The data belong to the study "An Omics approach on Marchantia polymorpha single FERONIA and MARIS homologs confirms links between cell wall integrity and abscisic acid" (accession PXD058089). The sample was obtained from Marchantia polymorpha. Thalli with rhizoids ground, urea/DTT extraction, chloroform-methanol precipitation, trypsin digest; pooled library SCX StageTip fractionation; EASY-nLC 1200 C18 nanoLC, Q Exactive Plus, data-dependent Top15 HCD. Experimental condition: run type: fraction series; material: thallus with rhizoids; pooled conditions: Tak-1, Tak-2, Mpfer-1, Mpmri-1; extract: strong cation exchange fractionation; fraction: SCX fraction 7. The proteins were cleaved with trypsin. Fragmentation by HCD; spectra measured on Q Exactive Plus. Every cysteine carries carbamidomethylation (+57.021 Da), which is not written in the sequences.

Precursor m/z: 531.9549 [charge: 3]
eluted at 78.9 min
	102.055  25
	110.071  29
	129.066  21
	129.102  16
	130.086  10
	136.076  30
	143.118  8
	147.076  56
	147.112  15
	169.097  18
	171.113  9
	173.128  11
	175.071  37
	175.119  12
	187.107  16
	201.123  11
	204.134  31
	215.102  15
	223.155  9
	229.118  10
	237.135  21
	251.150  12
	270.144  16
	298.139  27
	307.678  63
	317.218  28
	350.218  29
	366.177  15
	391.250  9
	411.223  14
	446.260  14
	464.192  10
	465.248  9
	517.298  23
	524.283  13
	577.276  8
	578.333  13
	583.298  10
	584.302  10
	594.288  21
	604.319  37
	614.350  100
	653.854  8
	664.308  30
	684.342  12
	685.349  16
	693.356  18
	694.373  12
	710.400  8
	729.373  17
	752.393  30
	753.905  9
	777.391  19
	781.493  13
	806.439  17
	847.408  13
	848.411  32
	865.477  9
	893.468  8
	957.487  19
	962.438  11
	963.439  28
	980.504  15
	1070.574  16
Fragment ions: immonium E (102.055), immonium H (110.071), y(1)-H2O (129.102), y(1)-NH3 (130.086), int. IG-CO (143.118), a(2) (147.076), y(1) (147.112), int. PA (169.097), int. IG (171.113), int. SI-CO (173.128), b(2) (175.071), y(2)-NH3 (187.107), int. SI (201.123), y(2) (204.134), int. HI-CO (223.155), int. ID (229.118), int. VH (237.135), int. HI (251.150), b(3)-H2O (270.144), int. PAE (298.139), y(6)^2+ (307.678), y(3) (317.218), int. IVH (350.218), int. HID (366.177), int. PAEI (411.223), y(4) (446.260), int. VHID (465.248), y(5) (517.298), b(5) (524.283), y(11)^2+ (604.319), y(6) (614.350), y(12)^2+ (653.854), y(13)^2+ (710.400), y(7) (729.373), b(7) (752.393), y(14)^2+ (753.905), b(8) (865.477), y(9) (957.487), b(9) (980.504), y(10) (1070.574)
Suggested sequence: SSIVHIDIDPAEIGK
Estimated probability: 0.99
Elemental formula: C70H116N18O24
Mass error: +1.2 ppm
Explained intensity: 69%
Bonds covered: 14 of 14
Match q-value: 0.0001
Neutral mass: 1592.843 Da